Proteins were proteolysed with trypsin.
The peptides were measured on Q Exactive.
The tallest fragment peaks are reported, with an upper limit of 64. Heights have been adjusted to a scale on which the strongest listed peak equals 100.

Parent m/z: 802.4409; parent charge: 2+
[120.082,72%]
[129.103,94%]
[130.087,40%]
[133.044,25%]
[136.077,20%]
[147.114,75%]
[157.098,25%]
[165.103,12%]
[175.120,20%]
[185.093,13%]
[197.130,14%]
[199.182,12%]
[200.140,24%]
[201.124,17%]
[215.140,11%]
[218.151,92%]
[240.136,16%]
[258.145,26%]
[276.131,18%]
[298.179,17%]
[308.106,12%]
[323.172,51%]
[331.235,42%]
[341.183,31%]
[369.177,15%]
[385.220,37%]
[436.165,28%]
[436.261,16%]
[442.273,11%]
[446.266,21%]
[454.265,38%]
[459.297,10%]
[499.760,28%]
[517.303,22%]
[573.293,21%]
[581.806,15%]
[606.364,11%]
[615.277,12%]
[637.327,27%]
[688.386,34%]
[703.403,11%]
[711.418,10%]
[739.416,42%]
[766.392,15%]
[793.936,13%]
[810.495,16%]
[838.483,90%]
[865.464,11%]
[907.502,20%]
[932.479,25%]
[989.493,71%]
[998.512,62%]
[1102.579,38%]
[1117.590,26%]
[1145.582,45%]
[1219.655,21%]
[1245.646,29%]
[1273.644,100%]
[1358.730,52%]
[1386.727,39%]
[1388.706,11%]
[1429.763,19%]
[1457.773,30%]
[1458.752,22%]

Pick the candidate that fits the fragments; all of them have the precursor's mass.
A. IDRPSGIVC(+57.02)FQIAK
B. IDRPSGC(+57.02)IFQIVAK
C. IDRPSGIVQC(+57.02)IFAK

A, sequence IDRPSGIVC(+57.02)FQIAK. Totals of matched b and y ions: 20 for A, 7 for B and 11 for C.

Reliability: confident, 99%
Assignments: b11 1273.644 | y1-H2O 129.103 | y2 218.151 | b8 838.483 | y1 147.114 | imm F 120.082 | b9 998.512 | y12-NH3 1358.730 | b10 1145.582 | b7 739.416 | y3 331.235 | y1-NH3 130.087 | b12 1386.727 | int PSGIV 454.265 | b3 385.220 | y12(2+) 688.386 | b13 1457.773 | a11 1245.646 | b9(2+) 499.760 | int C(+57.02)FQ 436.165 | b11(2+) 637.327 | int SGI 258.145 | a10 1117.590 | int PS-CO 157.098 | imm C(cam) 133.044 | y2-H2O 200.140 | y11 1219.655 | b10(2+) 573.293 | a13 1429.763 | a2 201.124 | int SGI-H2O 240.136 | y6 766.392 | int PS 185.093 | int C(+57.02)F 308.106 | y4-NH3 442.273 | y7 865.464 | y5 606.364 | y4 459.297 | a7 711.418